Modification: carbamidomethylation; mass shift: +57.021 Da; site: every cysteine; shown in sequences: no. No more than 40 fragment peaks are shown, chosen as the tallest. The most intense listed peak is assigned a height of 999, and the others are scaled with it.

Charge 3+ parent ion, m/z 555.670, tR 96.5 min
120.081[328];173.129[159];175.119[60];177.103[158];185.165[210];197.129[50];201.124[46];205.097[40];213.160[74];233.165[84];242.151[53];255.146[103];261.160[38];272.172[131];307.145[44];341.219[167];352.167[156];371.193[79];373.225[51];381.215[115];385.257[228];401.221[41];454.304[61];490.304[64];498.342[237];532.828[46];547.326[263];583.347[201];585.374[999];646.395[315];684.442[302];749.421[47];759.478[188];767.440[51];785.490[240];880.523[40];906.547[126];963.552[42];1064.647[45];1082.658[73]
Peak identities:
173.129: int. SL-CO
175.119: y1
185.165: a2
201.124: int. SL
213.160: b2
242.151: int. QL
255.146: y2-NH3
272.172: y2
341.219: b3
371.193: int. QLE
385.257: y3
454.304: b4
498.342: y4
532.828: y10-H2O(2+)
583.347: b5
585.374: y5
684.442: y6
749.421: b7-H2O
767.440: b7
785.490: y7
880.523: b8
963.552: b9-H2O
1064.647: y10-H2O
1082.658: y10
Candidates:
#1 LVQLEPSLTVSILPR - 0.99
Elemental formula: C76H133N19O22 | Intensity explained: 64% | Protein: Plastidal glycolate/glycerate translocator 1 (KIW84_043311, A0A9D4XEV5) | Position in protein: 385-399 | Species: Pisum sativum | Measured neutral mass: 1663.988 Da | Residues whose order the peaks leave open: L1-V2, P6-S7

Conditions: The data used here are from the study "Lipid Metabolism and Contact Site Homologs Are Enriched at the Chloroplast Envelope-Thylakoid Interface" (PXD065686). The sample originates from Lathyrus oleraceus. Experimental condition: material: chloroplast membrane fraction; extract: sucrose gradient membrane fraction, in-gel tryptic digest. Protease: trypsin. Instrument | Orbitrap Eclipse.